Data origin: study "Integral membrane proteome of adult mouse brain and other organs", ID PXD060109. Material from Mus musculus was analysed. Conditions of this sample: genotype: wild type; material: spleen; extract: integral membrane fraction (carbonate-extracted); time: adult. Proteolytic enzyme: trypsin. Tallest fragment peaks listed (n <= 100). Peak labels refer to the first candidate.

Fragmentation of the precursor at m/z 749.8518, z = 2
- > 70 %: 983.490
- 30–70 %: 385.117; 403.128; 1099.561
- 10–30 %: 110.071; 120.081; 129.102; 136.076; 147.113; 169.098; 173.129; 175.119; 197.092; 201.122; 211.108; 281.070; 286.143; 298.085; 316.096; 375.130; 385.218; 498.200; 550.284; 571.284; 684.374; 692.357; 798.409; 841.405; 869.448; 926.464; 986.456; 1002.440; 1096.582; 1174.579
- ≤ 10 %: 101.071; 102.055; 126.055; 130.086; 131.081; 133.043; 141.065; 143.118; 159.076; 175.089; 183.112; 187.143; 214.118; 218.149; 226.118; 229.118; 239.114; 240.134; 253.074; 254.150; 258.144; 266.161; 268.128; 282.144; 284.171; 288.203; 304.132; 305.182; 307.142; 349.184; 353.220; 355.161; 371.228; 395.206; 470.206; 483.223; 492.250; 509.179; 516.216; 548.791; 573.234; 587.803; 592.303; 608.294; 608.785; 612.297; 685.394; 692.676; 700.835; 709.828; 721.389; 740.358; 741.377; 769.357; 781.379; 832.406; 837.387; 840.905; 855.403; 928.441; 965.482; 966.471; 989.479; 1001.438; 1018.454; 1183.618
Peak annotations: 147.113 y1 +K, 284.171 y2 +H, 385.218 y3 +T, 571.284 y5 +GE, 684.374 y6 +L, 798.409 y7 +N, 869.448 y8 +A, 926.464 y9 +G, 983.490 y10 +G, 492.250 y10 2+, 1096.582 y11 +L, 548.791 y11 2+, 1183.618 y12 +S, 592.303 y12 2+, 316.096 b3 +C[+39.9949]TA, 403.128 b4 +S, 516.216 b5 +L, 573.234 b6 +G, 129.102 y1-H2O, 130.086 y1-NH3, 266.161 y2-H2O, 781.379 y7-NH3, 965.482 y10-H2O, 966.471 y10-NH3, 298.085 b3-H2O, 385.117 b4-H2O, 498.200 b5-H2O, 375.130 a4, 131.081 internal AS-CO, 141.065 internal AS-H2O, 159.076 internal AS, 173.129 internal SL-CO, 183.112 internal SL-H2O, 201.122 internal SL, 239.114 internal TH, 240.134 internal SLG-H2O, 258.144 internal SLG, 102.055 immonium E, 110.071 immonium H
Match: C[+39.9949]TASLGGANLGETHK
ID confidence: likely, 70%
Measured neutral mass: 1497.689 Da